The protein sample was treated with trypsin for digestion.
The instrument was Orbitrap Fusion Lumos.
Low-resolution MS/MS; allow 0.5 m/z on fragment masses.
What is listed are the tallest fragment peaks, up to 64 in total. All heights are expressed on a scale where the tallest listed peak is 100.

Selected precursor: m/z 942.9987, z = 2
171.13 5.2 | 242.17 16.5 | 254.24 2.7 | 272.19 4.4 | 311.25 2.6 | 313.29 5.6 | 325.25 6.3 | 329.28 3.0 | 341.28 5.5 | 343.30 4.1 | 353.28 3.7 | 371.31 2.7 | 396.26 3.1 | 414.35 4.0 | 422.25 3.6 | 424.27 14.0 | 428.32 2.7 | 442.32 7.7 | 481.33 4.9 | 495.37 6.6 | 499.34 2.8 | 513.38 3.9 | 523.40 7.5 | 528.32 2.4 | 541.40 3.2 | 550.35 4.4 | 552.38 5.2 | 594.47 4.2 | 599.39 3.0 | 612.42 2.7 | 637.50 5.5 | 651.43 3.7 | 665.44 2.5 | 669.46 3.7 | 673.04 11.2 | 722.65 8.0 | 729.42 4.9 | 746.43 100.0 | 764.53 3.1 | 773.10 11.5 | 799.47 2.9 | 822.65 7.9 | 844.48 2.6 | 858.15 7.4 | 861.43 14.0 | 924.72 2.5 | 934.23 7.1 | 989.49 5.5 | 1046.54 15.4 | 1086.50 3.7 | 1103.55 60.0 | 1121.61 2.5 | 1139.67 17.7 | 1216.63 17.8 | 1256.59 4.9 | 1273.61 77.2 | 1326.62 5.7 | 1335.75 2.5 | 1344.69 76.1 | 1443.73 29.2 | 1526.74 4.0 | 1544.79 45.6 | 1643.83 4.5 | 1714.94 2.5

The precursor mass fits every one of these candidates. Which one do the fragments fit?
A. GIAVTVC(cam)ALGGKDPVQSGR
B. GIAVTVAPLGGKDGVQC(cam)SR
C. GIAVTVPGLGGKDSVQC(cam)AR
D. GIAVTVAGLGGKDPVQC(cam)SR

Option D: GIAVTVAGLGGKDPVQC(cam)SR.

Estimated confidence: 0.99
Annotation:
171.13 b(2)
242.17 b(3)
313.29 a(4)
341.28 b(4)
414.35 a(5)
422.25 y(3)
424.27 b(5)-H2O
442.32 b(5)
513.38 a(6)
523.40 b(6)-H2O
541.40 b(6)
550.35 y(4)
552.38 y(10)++
594.47 b(7)-H2O
612.42 b(7)
637.50 y(12)++
651.43 b(8)-H2O
669.46 b(8)
673.04 y(13)++
729.42 y(6)-NH3
746.43 y(6)
764.53 b(9)-H2O
773.10 y(15)++
822.65 y(16)++
844.48 y(7)-NH3
858.15 y(17)++
861.43 y(7)
989.49 y(8)
1046.54 y(9)
1086.50 y(10)-NH3
1103.55 y(10)
1121.61 b(13)-H2O
1139.67 b(13)
1216.63 y(11)
1256.59 y(12)-NH3
1273.61 y(12)
1326.62 y(13)-H2O
1335.75 b(15)
1344.69 y(13)
1443.73 y(14)
1526.74 y(15)-H2O
1544.79 y(15)
1643.83 y(16)
1714.94 y(17)